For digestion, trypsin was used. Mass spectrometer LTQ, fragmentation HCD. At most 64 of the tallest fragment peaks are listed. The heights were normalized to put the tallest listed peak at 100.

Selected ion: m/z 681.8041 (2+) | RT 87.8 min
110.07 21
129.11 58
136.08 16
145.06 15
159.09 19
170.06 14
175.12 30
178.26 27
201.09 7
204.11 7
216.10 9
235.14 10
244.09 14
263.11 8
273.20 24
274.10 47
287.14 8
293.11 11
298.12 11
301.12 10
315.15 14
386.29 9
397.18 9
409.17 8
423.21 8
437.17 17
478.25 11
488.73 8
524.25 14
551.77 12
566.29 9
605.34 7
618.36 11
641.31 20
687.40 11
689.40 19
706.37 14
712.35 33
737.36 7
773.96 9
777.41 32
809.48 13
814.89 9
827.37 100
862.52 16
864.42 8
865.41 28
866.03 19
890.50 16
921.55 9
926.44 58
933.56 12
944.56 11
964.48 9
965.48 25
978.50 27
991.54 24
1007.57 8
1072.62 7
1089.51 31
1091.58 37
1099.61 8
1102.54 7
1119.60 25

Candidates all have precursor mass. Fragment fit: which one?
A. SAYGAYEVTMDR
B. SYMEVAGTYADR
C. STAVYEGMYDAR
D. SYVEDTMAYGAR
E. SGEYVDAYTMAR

E
The b and y ion matches total 1 for A, 2 for B, 2 for C, 1 for D and 10 for E.

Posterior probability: 99%
What each peak is: 827.37 is y7; 926.44 is y8; 274.10 is b3; 712.35 is y6; 1089.51 is y9; 175.12 is y1; 641.31 is y5; 437.17 is b4; 136.08 is imm(Y); 145.06 is b2; 478.25 is y4; 409.17 is a4